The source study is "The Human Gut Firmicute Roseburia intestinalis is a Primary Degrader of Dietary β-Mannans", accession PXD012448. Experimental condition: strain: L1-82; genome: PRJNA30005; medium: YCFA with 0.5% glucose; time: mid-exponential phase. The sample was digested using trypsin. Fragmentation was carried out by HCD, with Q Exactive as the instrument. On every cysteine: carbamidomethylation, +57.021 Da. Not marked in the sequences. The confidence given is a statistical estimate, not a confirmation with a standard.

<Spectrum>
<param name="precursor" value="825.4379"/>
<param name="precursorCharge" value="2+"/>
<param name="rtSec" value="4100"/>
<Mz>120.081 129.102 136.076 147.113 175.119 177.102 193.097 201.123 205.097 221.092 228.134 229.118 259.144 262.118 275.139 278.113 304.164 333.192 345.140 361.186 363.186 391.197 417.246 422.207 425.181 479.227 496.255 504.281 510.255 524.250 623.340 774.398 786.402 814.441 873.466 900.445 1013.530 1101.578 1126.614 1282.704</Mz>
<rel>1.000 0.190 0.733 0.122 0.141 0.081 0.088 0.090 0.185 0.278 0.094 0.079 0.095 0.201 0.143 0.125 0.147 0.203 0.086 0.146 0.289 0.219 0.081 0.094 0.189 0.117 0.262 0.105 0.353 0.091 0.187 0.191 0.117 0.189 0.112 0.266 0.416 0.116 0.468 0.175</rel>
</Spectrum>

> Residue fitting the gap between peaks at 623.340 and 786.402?
The spacing of 163.062 matches tyrosine (Y), whose residue mass is 163.063.

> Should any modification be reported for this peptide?
None to report.

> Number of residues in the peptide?
Number of residues: 14.

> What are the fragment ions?
147.113 is y1+ | 363.186 is y3+ | 510.255 is y4+ | 623.340 is y5+ | 786.402 is y6+ | 900.445 is y7+ | 1013.530 is y8+ | 1126.614 is y9+ | 1282.704 is y11+ | 221.092 is b2+ | 425.181 is b4+ | 524.250 is b5+ | 129.102 is y1-H2O+ | 193.097 is a2+ | 496.255 is a5+ | 177.102 is internal GF-CO | 205.097 is internal GF | 228.134 is internal LN | 262.118 is internal GFG | 278.113 is internal NY | 304.164 is internal FGV | 361.186 is internal GFGV | 391.197 is internal LNY | 417.246 is internal FGVI | 504.281 is internal ILNY | 120.081 is imm(F) | 136.076 is imm(Y)

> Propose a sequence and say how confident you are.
{"YGFGVILNYLFSEK": "99%"}

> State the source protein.
UTP--glucose-1-phosphate uridylyltransferase (ROSINTL182_08623, C7GFB8), residues 303 to 316 (other genes whose proteins hold it: 1).

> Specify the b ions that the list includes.
b2, b4 and b5.

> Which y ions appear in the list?
y1, y3, y4, y5, y6, y7, y8, y9 and y11.

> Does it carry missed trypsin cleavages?
None.